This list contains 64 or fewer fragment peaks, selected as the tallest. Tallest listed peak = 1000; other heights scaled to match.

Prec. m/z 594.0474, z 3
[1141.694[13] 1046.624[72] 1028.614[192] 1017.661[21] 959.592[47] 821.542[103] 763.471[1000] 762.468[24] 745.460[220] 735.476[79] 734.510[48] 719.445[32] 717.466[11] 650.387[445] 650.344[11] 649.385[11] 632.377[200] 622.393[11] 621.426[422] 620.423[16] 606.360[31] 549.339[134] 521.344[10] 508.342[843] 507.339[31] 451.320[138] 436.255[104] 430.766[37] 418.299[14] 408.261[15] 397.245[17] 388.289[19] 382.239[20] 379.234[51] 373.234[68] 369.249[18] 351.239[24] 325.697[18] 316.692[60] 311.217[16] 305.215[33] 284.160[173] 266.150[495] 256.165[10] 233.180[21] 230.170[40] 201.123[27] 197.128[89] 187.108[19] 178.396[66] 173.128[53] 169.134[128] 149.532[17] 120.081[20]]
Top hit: [TMTpro]-MITIPVSILGK[TMTpro] (99%)
Modified residues: a TMTpro tag on the N-terminus and a TMTpro tag on K11
Molecular formula: C70[13C]14H148N14[15N]4O20S
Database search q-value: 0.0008
Order not fixed by the main ion series: P5-V6
Matched peaks:
[1141.694[13](b8-H2O) 1046.624[72](b7) 1028.614[192](b7-H2O) 1017.661[21](y7) 959.592[47](b6) 821.542[103](y5) 763.471[1000](b4) 762.468[24](?) 745.460[220](b4-H2O) 735.476[79](a4) 734.510[48](y4) 719.445[32](?) 717.466[11](?) 650.387[445](b3) 650.344[11](?) 649.385[11](?) 632.377[200](b3-H2O) 622.393[11](a3) 621.426[422](y3) 620.423[16](?) 606.360[31](?) 549.339[134](b2) 521.344[10](a2) 508.342[843](y2) 507.339[31](?) 451.320[138](y1) 436.255[104](b1) 430.766[37](?) 418.299[14](?) 408.261[15](a1) 397.245[17](internal IPVS) 388.289[19](?) 382.239[20](?) 379.234[51](?) 373.234[68](?) 369.249[18](?) 351.239[24](?) 325.697[18](?) 316.692[60](?) 311.217[16](y3++) 305.215[33](cleaved tag) 284.160[173](internal PVS) 266.150[495](internal PVS-H2O) 256.165[10](?) 233.180[21](?) 230.170[40](?) 201.123[27](internal SI) 197.128[89](internal PV) 187.108[19](internal VS) 178.396[66](?) 173.128[53](internal SI-CO) 169.134[128](internal PV-CO) 149.532[17](?) 120.081[20](?)]

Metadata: Derived from Saccharomyces cerevisiae. Experimental condition: strain: W303; material: cells; genotype: wild type; medium: YEPD (yeast extract, peptone, glucose); method: TMT isobaric labelling. The proteins had been digested by trypsin. How were the ions fragmented? By HCD.